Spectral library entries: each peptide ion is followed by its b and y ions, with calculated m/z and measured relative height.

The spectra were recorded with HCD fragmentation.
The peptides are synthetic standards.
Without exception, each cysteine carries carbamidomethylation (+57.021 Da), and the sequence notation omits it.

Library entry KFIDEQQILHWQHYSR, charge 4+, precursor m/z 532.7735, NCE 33
picco 175.119 int. 21 "y1"; picco 262.151 int. 19 "y2"; picco 276.171 int. 13 "b2"
picco 281.640 int. 10 "y4^2+"; picco 317.166 int. 2 "b5^2+"; picco 338.495 int. 12 "y7^3+"
picco 376.190 int. 15 "y8^3+"; picco 381.195 int. 8 "b6^2+"; picco 389.255 int. 23 "b3"
picco 413.884 int. 4 "y9^3+"; picco 425.214 int. 36 "y3"; picco 438.709 int. 17 "y6^2+"
picco 445.224 int. 4 "b7^2+"; picco 456.570 int. 1 "y10^3+"; picco 504.282 int. 25 "b4"
picco 507.239 int. 100 "y7^2+"; picco 562.273 int. 28 "y4"; picco 563.781 int. 64 "y8^2+"
picco 580.613 int. 3 "y13^3+"; picco 618.308 int. 4 "y14^3+"; picco 620.323 int. 39 "y9^2+"
picco 626.838 int. 2 "b10^2+"; picco 633.324 int. 20 "b5"; picco 667.331 int. 5 "y15^3+"
picco 684.352 int. 17 "y10^2+"; picco 690.332 int. 23 "y5"; picco 719.878 int. 1 "b11^2+"
picco 748.381 int. 4 "y11^2+"; picco 761.383 int. 11 "b6"; picco 783.907 int. 1 "b12^2+"
picco 812.903 int. 5 "y12^2+"; picco 870.416 int. 18 "y13^2+"; picco 876.411 int. 35 "y6"
picco 889.441 int. 8 "b7"; picco 926.958 int. 2 "y14^2+"; picco 1002.525 int. 2 "b8"
picco 1013.470 int. 9 "y7"; picco 1126.554 int. 4 "y8"

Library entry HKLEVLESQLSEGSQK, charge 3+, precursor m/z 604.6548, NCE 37
picco 147.113 int. 47 "y1"; picco 266.161 int. 18 "b2"; picco 275.171 int. 12 "y2"
picco 304.182 int. 6 "b5^2+"; picco 362.203 int. 15 "y3"; picco 379.245 int. 13 "b3"
picco 419.225 int. 49 "y4"; picco 425.245 int. 13 "b7^2+"; picco 468.761 int. 6 "b8^2+"
picco 482.241 int. 10 "y9^2+"; picco 508.288 int. 19 "b4"; picco 548.267 int. 31 "y5"
picco 589.332 int. 9 "b10^2+"; picco 607.356 int. 41 "b5"; picco 635.299 int. 100 "y6"
picco 720.440 int. 22 "b6"; picco 748.384 int. 64 "y7"; picco 833.426 int. 7 "b15^2+"
picco 849.483 int. 26 "b7"; picco 876.442 int. 5 "y8"; picco 936.515 int. 11 "b8"
picco 963.474 int. 16 "y9"; picco 1064.573 int. 11 "b9"

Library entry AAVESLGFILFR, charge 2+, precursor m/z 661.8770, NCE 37
picco 143.081 int. 28 "b2"; picco 175.119 int. 23 "y1"; picco 242.150 int. 23 "b3"
picco 322.187 int. 15 "y2"; picco 371.193 int. 4 "b4"; picco 435.271 int. 17 "y3"
picco 458.225 int. 2 "b5"; picco 548.355 int. 19 "y4"; picco 695.424 int. 20 "y5"
picco 752.445 int. 100 "y6"; picco 865.529 int. 31 "y7"; picco 952.561 int. 80 "y8"
picco 1081.604 int. 56 "y9"; picco 1180.672 int. 10 "y10"

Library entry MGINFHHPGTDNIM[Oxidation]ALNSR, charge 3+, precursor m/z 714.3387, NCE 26
picco 189.069 int. 25 "b2"; picco 302.153 int. 17 "b3"; picco 376.194 int. 17 "y3"
picco 416.196 int. 8 "b4"; picco 489.278 int. 17 "y4"; picco 560.315 int. 58 "y5"
picco 604.269 int. 42 "b11^2+"; picco 652.817 int. 100 "y12^2+"; picco 661.291 int. 58 "b12^2+"
picco 700.324 int. 17 "b6"; picco 707.350 int. 83 "y6"; picco 717.833 int. 33 "b13^2+"
picco 721.346 int. 25 "y13^2+"; picco 789.876 int. 25 "y14^2+"; picco 791.350 int. 25 "b14^2+"
picco 826.869 int. 17 "b15^2+"; picco 837.382 int. 58 "b7"; picco 863.410 int. 25 "y15^2+"
picco 920.431 int. 58 "y16^2+"; picco 934.477 int. 17 "y8"; picco 1005.484 int. 33 "y18^2+"
picco 1304.626 int. 17 "y12"

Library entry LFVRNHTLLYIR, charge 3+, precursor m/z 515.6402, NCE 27
picco 175.119 int. 15 "y1"; picco 261.160 int. 16 "b2"; picco 288.203 int. 5 "y2"
picco 384.219 int. 44 "b6^2+"; picco 389.745 int. 4 "y6^2+"; picco 434.743 int. 95 "b7^2+"
picco 451.266 int. 47 "y3"; picco 458.274 int. 4 "y7^2+"; picco 491.285 int. 35 "b8^2+"
picco 515.296 int. 13 "y8^2+"; picco 547.827 int. 15 "b9^2+"; picco 564.350 int. 100 "y4"
picco 593.346 int. 11 "y9^2+"; picco 629.359 int. 4 "b10^2+"; picco 630.372 int. 9 "b5"
picco 642.880 int. 75 "y10^2+"; picco 677.434 int. 76 "y5"; picco 716.415 int. 51 "y11^2+"
picco 767.431 int. 22 "b6"; picco 778.482 int. 24 "y6"

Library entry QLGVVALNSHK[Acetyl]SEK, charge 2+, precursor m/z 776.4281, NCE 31
picco 147.113 int. 8 "y1"; picco 242.150 int. 34 "b2"; picco 276.155 int. 3 "y2"
picco 299.171 int. 32 "b3"; picco 363.187 int. 15 "y3"; picco 398.240 int. 22 "b4"
picco 497.308 int. 3 "b5"; picco 528.278 int. 12 "y9^2+"; picco 533.293 int. 17 "y4"
picco 568.345 int. 2 "b6"; picco 577.812 int. 16 "y10^2+"; picco 655.857 int. 15 "y12^2+"
picco 670.352 int. 19 "y5"; picco 712.399 int. 4 "y13^2+"; picco 757.384 int. 25 "y6"
picco 871.427 int. 49 "y7"; picco 984.511 int. 61 "y8"; picco 1055.548 int. 100 "y9"
picco 1154.616 int. 91 "y10"; picco 1253.685 int. 11 "y11"; picco 1310.706 int. 57 "y12"

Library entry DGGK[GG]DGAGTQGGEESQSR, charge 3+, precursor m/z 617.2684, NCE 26
picco 173.056 int. 5 "b2"; picco 175.119 int. 2 "y1"; picco 230.077 int. 2 "b3"
picco 262.151 int. 8 "y2"; picco 368.167 int. 3 "y6^2+"; picco 386.665 int. 1 "b8^2+"
picco 390.210 int. 7 "y3"; picco 396.678 int. 3 "y7^2+"; picco 425.188 int. 8 "y8^2+"
picco 437.188 int. 12 "b9^2+"; picco 472.215 int. 11 "b4"; picco 477.242 int. 28 "y4"
picco 489.218 int. 18 "y9^2+"; picco 501.218 int. 9 "b10^2+"; picco 529.729 int. 10 "b11^2+"
picco 539.742 int. 6 "y10^2+"; picco 558.239 int. 4 "b12^2+"; picco 568.252 int. 6 "y11^2+"
picco 587.242 int. 9 "b5"; picco 603.771 int. 2 "y12^2+"; picco 606.284 int. 36 "y5"
picco 622.761 int. 7 "b13^2+"; picco 632.282 int. 4 "y13^2+"; picco 644.263 int. 3 "b6"
picco 687.282 int. 4 "b14^2+"; picco 689.795 int. 7 "y14^2+"; picco 715.301 int. 17 "b7"
picco 730.798 int. 1 "b15^2+"; picco 735.327 int. 15 "y6"; picco 772.322 int. 14 "b8"
picco 792.348 int. 32 "y7"; picco 810.864 int. 4 "y15^2+"; picco 838.343 int. 2 "b17^2+"
picco 839.375 int. 7 "y16^2+"; picco 849.370 int. 100 "y8"; picco 873.370 int. 16 "b9"
picco 977.428 int. 13 "y9"; picco 1001.428 int. 8 "b10"; picco 1058.450 int. 2 "b11"
picco 1115.471 int. 2 "b12"; picco 1244.514 int. 1 "b13"

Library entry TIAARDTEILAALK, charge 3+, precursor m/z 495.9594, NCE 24
picco 215.139 int. 10 "b2"; picco 402.271 int. 1 "y4"; picco 515.355 int. 2 "y5"
picco 600.851 int. 5 "y11^2+"; picco 628.439 int. 1 "y6"; picco 636.370 int. 100 "y12^2+"
picco 692.912 int. 3 "y13^2+"; picco 858.432 int. 1 "b8"

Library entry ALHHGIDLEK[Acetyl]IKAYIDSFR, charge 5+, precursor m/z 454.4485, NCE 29
picco 175.119 int. 30 "y1"; picco 322.187 int. 46 "y2"; picco 372.693 int. 20 "b7^2+"
picco 409.219 int. 95 "y3"; picco 429.235 int. 8 "b8^2+"; picco 459.246 int. 8 "b4"
picco 490.281 int. 10 "b13^3+"; picco 493.756 int. 11 "b9^2+"; picco 516.268 int. 6 "b5"
picco 524.246 int. 100 "y4"; picco 578.809 int. 35 "b10^2+"; picco 629.352 int. 9 "b6"
picco 635.351 int. 23 "b11^2+"; picco 699.399 int. 9 "b12^2+"; picco 734.917 int. 64 "b13^2+"
picco 744.379 int. 33 "b7"; picco 816.449 int. 7 "b14^2+"; picco 857.463 int. 7 "b8"
picco 986.505 int. 8 "b9"

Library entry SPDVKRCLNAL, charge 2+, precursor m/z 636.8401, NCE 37
picco 132.102 int. 29 "y1"; picco 185.092 int. 40 "b2"; picco 203.139 int. 22 "y2"
picco 300.119 int. 100 "b3"; picco 399.187 int. 9 "b4"; picco 478.753 int. 15 "b8^2+"
picco 487.284 int. 16 "y8^2+"; picco 535.774 int. 20 "b9^2+"; picco 544.798 int. 7 "y9^2+"
picco 571.293 int. 15 "b10^2+"; picco 593.324 int. 19 "y10^2+"; picco 683.383 int. 11 "b6"
picco 746.398 int. 33 "y6"; picco 874.493 int. 70 "y7"; picco 956.498 int. 17 "b8"
picco 973.561 int. 44 "y8"; picco 1088.588 int. 61 "y9"; picco 1185.641 int. 5 "y10"

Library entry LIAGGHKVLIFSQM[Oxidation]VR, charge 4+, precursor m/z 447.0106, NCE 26
picco 175.119 int. 17 "y1"; picco 227.175 int. 65 "b2"; picco 274.187 int. 25 "y2"
picco 318.660 int. 13 "y5^2+"; picco 388.742 int. 38 "b8^2+"; picco 392.195 int. 18 "y6^2+"
picco 421.223 int. 56 "y3"; picco 445.285 int. 11 "b9^2+"; picco 501.827 int. 4 "b10^2+"
picco 520.289 int. 16 "y14^3+"; picco 549.281 int. 61 "y4"; picco 618.877 int. 4 "b12^2+"
picco 636.313 int. 100 "y5"; picco 744.411 int. 5 "y13^2+"; picco 776.478 int. 62 "b8"
picco 779.930 int. 3 "y14^2+"; picco 783.382 int. 45 "y6"; picco 889.562 int. 11 "b9"
picco 896.466 int. 4 "y7"